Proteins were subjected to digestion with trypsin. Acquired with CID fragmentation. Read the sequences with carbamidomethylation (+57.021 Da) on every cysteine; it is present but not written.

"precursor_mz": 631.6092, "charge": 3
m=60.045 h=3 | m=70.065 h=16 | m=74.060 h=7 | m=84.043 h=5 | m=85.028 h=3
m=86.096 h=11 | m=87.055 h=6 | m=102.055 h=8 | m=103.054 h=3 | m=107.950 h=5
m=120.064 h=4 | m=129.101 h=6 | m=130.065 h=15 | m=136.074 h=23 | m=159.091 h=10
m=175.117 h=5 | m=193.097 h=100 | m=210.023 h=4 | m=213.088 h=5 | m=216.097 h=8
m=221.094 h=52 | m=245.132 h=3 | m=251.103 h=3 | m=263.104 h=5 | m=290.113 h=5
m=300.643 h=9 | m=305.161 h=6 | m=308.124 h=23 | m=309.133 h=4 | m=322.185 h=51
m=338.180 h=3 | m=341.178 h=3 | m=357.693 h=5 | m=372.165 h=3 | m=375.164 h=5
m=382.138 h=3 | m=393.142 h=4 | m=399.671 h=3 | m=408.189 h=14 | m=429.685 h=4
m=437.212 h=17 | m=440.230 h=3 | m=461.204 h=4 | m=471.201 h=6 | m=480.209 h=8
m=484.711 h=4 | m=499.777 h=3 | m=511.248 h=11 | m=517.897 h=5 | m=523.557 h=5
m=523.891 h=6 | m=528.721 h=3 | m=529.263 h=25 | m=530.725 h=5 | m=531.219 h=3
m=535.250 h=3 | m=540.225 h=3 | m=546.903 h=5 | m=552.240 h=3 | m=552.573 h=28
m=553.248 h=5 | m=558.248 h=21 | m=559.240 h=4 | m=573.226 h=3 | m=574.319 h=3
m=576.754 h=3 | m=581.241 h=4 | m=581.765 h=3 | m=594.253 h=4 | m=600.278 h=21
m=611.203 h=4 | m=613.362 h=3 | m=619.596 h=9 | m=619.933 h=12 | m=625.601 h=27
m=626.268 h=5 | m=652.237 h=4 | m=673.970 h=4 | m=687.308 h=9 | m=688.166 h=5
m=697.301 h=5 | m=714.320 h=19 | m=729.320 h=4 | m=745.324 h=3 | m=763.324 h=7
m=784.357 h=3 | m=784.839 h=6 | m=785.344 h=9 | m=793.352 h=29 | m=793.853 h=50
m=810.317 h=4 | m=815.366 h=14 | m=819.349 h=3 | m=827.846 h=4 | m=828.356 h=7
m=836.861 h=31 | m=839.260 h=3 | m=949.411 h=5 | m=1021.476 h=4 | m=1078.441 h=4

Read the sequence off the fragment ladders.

A neutral mass of 1891.806 Da follows from the precursor at m/z 631.6092 with charge 3+.

y series, read from the C-terminus, beginning at water plus a proton (19.018):
y1 175.117: +156.099 = R
y2 322.185: +147.068 = F
y3 437.212: +115.027 = D
y4 600.278: +163.066 = Y
y5 714.320: +114.042 = N
y6 815.366: +101.046 = T
From the last y ion to the whole peptide (MH+): 1077.45 = a gap of unknown composition

b ladder as read from the N-terminus, with a proton (1.007) as the base:
b2 221.094: +220.087 = maybe G + Y; order not shown
b3 308.124: +87.030 = S
b? 763.324: +455.200 = a gap of unknown composition
b? 949.411: +186.087 = W
b? 1078.441: +129.030 = E

Putting the steps together: <220.087>S<455.200>WETNYDFR. This is not a full sequence.

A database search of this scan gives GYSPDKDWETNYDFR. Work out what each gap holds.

GY accounts for the 220.087 gap (calc. 220.085).
PDKD accounts for the 455.200 gap (calc. 455.202).
The peptide's calculated mass is 1891.801 Da.

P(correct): 0.99
Peak annotations: 175.117 = y1, 322.185 = y2, 437.212 = y3, 600.278 = y4, 300.643 = y4^2, 714.320 = y5, 815.366 = y6, 408.189 = y6^2, 687.308 = y10^2, 793.352 = y12^2, 836.861 = y13^2, 558.248 = y13^3, 221.094 = b2, 308.124 = b3, 763.324 = b7, 949.411 = b8, 1078.441 = b9, 305.161 = y2-NH3, 697.301 = y5-NH3, 399.671 = y6-NH3^2, 784.357 = y12-H2O^2, 784.839 = y12-NH3^2, 827.846 = y13-H2O^2, 828.356 = y13-NH3^2, 290.113 = b3-H2O, 745.324 = b7-H2O, 530.725 = b9-H2O^2, 531.219 = b9-NH3^2, 581.241 = b10-H2O^2, 193.097 = a2, 625.601 = precursor-H2O^3, 213.088 = internal-PD, 216.097 = internal-TN, 251.103 = internal-YS, 263.104 = internal-DF, 393.142 = internal-NYD, 60.045 = S immonium, 70.065 = P immonium, 74.060 = T immonium, 84.043 = E-H2O immonium, 87.055 = N immonium, 102.055 = E immonium, 136.074 = Y immonium, 159.091 = W immonium, 785.344 = y12-NH3^2 iso1, 793.853 = y12^2 iso1